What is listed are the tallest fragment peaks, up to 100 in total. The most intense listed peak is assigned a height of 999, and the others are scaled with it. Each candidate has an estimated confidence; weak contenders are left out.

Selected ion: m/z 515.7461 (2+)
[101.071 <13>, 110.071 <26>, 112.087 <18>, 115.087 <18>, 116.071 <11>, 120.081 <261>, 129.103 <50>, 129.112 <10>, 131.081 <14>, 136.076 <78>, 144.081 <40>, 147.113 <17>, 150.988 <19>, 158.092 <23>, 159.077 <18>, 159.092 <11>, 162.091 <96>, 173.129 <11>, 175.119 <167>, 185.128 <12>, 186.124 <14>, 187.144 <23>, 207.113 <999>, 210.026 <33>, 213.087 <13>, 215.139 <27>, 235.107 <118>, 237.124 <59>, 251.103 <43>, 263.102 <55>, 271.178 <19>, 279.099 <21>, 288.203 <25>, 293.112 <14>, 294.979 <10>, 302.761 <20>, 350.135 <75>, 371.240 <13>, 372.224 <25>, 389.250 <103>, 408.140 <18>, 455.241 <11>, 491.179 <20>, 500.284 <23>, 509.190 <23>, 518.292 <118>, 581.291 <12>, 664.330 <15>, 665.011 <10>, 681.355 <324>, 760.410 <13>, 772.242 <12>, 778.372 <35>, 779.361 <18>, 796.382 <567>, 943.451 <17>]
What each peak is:
y1 +R 175.119
y2 +L 288.203
y3 +T 389.250
y4 +E 518.292
y5 +Y 681.355
y6 +D 796.382
y7 +F 943.451
b2 +SF 235.107
b3 +D 350.135
y1-NH3 158.092
y2-NH3 271.178
y3-H2O 371.240
y3-NH3 372.224
y4-H2O 500.284
y5-NH3 664.330
y6-H2O 778.372
y6-NH3 779.361
a2 207.113
int TL-CO 187.144
int TL 215.139
int DY-CO 251.103
int FD 263.102
int DY 279.099
int YE 293.112
int DYE 408.140
int DYET 509.190
imm R-NH3 112.087
imm F 120.081
imm R 129.112
imm Y 136.076
Proposed sequence: SFDYETLR
Certainty: very high
Modifications: none; Monoisotopic mass: 1029.4767 Da; Precursor error: +0.9 ppm; Matched intensity: 85%; Bonds covered: 7 of 7; Residues the ladder does not order: none

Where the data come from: The study's record names Mus musculus and Rattus norvegicus. Enzyme: trypsin.